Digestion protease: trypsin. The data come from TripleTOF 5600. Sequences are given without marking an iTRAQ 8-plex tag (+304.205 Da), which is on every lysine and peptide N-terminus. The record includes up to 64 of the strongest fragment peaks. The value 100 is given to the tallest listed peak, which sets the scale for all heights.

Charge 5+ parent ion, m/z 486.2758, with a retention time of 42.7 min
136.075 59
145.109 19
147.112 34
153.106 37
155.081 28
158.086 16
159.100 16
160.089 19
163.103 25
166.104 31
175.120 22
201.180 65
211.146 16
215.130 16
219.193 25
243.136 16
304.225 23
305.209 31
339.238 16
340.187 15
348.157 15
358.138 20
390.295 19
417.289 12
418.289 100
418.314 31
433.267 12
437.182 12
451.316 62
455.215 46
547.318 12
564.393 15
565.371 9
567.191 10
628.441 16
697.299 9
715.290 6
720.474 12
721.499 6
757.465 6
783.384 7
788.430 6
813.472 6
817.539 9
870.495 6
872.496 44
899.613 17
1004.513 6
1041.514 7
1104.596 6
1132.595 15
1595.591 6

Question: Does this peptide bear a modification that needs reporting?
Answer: No modification to report.

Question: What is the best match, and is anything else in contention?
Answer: LPLEDMEYTTLPGVLK
Estimated confidence: 99%
Next best: none in contention

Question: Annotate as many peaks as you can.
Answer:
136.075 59 imm(Y)
145.109 19 ?
147.112 34 ?
153.106 37 ?
155.081 28 ?
158.086 16 ?
159.100 16 ?
160.089 19 ?
163.103 25 ?
166.104 31 ?
175.120 22 ?
201.180 65 ?
211.146 16 ?
215.130 16 ?
219.193 25 ?
243.136 16 ?
304.225 23 ?
305.209 31 whole tag
339.238 16 ?
340.187 15 ?
348.157 15 ?
358.138 20 ?
390.295 19 a1+
417.289 12 ?
418.289 100 b1+
418.314 31 ?
433.267 12 ?
437.182 12 ?
451.316 62 y1+
455.215 46 ?
547.318 12 ?
564.393 15 y2+
565.371 9 ?
567.191 10 ?
628.441 16 b3+
697.299 9 ?
715.290 6 int. PLEDME
720.474 12 y4+
721.499 6 ?
757.465 6 b4+
783.384 7 ?
788.430 6 ?
813.472 6 ?
817.539 9 y5+
870.495 6 ?
872.496 44 b5+
899.613 17 ?
1004.513 6 ?
1041.514 7 ?
1104.596 6 ?
1132.595 15 b7+
1595.591 6 ?

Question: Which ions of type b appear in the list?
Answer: b1, b3, b4, b5 and b7.

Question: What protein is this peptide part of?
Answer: Fructose-1,6-bisphosphate aldolase/phosphatase (fbp, A0A097QRM4), residues 350 to 365.

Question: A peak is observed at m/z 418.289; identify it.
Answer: The ion b1+ gives the peak at m/z 418.289; it corresponds to the first residue (L), charge 1+.